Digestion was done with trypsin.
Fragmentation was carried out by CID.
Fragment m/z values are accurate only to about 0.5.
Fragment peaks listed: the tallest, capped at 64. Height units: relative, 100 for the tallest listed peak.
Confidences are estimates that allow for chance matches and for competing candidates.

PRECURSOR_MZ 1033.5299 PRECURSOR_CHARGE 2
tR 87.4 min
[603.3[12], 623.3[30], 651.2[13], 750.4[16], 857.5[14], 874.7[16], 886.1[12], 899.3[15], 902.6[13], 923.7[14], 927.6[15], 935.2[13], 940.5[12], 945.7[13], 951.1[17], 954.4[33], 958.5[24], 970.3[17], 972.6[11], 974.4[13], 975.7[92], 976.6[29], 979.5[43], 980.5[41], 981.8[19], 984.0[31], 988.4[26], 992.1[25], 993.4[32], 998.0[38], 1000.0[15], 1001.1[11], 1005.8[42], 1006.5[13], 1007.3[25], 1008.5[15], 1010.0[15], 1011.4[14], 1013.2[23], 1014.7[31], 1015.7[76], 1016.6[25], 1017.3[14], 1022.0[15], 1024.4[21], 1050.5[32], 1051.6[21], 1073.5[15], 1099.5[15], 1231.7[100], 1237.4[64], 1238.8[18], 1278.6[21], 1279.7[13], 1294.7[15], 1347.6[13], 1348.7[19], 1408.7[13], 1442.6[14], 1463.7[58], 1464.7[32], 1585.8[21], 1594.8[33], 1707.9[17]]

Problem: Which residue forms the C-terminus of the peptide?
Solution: Lysine, i.e. K.

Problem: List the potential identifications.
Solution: NMIIMPEMIGSVVGIYNGK
Assignment confidence: 99%

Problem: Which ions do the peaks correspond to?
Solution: 651.2 is y(6) | 750.4 is y(7) | 993.4 is y(10) | 1237.4 is y(12) | 1463.7 is y(14) | 1594.8 is y(15) | 1707.9 is y(16) | 603.3 is b(5) | 1073.5 is b(9) | 1585.8 is b(15) | 1348.7 is y(13)-H2O | 1024.4 is precursor-H2O²⁺ | 1464.7 is y(14) M+1

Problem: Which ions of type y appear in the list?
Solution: y6, y7, y10, y12, y14, y15 and y16.